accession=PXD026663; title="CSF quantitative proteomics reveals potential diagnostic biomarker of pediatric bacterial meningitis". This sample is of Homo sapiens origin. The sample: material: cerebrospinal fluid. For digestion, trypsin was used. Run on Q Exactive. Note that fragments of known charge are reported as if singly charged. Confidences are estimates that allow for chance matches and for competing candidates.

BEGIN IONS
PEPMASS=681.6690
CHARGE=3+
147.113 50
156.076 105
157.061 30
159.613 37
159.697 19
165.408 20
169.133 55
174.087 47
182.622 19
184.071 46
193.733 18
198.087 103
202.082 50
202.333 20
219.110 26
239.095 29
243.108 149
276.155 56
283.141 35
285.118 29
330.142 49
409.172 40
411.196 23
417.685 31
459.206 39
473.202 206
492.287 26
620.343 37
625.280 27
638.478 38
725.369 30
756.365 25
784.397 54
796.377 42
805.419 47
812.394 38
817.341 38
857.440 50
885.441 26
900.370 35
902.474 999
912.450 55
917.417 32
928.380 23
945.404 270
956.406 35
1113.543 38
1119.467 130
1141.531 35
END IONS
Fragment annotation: 147.113 -> y1 | 174.087 -> a2 | 184.071 -> b2-H2O | 202.082 -> b2 | 283.141 -> int PGQ | 330.142 -> b3 | 409.172 -> b7^2 | 411.196 -> int PGQQ | 473.202 -> b8^2 | 492.287 -> y4 | 620.343 -> y5 | 805.419 -> y7 | 817.341 -> b7 | 857.440 -> y15^2 | 885.441 -> y8-NH3 | 902.474 -> y8 | 912.450 -> y16-H2O^2 | 928.380 -> b8-NH3 | 945.404 -> b8 | 1141.531 -> b10
Interpretation: (cam)-SGQSEDRQPVPGQQMTLK
Probability correct: 75%